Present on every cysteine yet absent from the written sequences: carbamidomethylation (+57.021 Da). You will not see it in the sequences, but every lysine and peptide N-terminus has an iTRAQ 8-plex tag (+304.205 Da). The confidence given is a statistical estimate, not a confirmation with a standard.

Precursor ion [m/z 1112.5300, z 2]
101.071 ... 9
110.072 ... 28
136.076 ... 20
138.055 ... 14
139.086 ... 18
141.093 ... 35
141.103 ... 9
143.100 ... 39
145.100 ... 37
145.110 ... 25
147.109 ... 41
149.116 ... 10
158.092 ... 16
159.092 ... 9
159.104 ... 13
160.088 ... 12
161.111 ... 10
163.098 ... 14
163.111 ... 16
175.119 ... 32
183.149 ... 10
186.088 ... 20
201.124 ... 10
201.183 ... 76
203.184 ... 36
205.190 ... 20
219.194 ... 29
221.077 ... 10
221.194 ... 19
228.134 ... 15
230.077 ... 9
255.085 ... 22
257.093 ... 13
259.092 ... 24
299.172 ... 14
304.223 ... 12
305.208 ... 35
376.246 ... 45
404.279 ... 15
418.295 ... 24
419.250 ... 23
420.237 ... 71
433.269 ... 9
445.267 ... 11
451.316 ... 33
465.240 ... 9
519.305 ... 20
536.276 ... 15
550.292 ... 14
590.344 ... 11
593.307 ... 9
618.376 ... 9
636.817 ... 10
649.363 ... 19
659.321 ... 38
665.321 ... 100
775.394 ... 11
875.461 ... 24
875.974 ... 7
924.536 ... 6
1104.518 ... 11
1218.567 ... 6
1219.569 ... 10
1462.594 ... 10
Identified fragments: 175.12 [y1 +R]; 593.31 [y5]; 1462.59 [y13]; 376.25 [b1 +A]; 536.28 [b2 +C]; 649.36 [b3 +L]; 158.09 [y1-NH3]; 136.08 [imm. Y]
Putative peptide: ACLISMGYNMGEAEFAR
Estimated confidence: fairly confident
Modified residues: only the fixed ones
Calculated mass: 2223.0429 Da
Error: +1.1 ppm

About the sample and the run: Source species: Homo sapiens. Sample conditions: material: uterosacral ligament connective tissue. The digesting enzyme was trypsin. Mass spectrometer: Q Exactive.